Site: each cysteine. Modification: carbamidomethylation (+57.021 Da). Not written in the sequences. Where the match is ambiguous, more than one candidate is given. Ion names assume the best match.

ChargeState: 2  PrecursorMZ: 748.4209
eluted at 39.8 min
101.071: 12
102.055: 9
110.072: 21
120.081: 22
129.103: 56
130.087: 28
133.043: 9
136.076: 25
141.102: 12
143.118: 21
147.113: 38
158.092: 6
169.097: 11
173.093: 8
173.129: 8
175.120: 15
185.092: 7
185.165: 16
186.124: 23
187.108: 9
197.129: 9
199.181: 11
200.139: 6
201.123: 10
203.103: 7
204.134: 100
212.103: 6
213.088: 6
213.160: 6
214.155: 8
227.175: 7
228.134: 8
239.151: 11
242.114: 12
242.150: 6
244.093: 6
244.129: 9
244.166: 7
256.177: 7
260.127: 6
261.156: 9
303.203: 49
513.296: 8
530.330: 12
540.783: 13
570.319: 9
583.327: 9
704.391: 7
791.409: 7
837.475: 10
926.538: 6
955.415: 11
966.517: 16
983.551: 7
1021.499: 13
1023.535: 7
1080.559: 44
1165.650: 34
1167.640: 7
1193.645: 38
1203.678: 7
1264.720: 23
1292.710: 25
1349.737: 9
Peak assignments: y1 (147.113) | y2 (204.134) | y3 (303.203) | y6 (530.330) | y10 (926.538) | y11 (983.551) | b2 (256.177) | b4 (513.296) | b5 (570.319) | b8 (837.475) | b9 (966.517) | b10 (1023.535) | b11 (1080.559) | b11 2+ (540.783) | b12 (1193.645) | b13 (1292.710) | b14 (1349.737) | y1-H2O (129.103) | y1-NH3 (130.087) | y2-H2O (186.124) | y2-NH3 (187.108) | b2-NH3 (239.151) | a12 (1165.650) | a13 (1264.720) | IV-CO internal (185.165) | GPG internal (212.103) | IV internal (213.160) | GGI internal (228.134) | EGG internal (244.093) | immonium E (102.055)
Likeliest peptide: VRAWGPGLEGGIVGK
Reliability: near certain
Modifications: none
Elemental formula: C68H110N20O18
Precursor error: -2.3 ppm
Matched intensity: 64%
Bonds covered: 10 of 14
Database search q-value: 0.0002
Protein's organism: Mus musculus
Precursor neutral mass: 1494.827 Da
Order taken from the database: V1-R2, A3-W4, P6-L8

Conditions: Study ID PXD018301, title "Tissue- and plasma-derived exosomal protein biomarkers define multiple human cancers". The study's record names Homo sapiens and Mus musculus. Experimental condition: strain: 4T1 (breast cancer cell line); material: exosomes from cell culture supernatant; extract: sequential ultracentrifugation, tryptic digest. Proteins were cut into peptides with trypsin. Ions fragmented via HCD.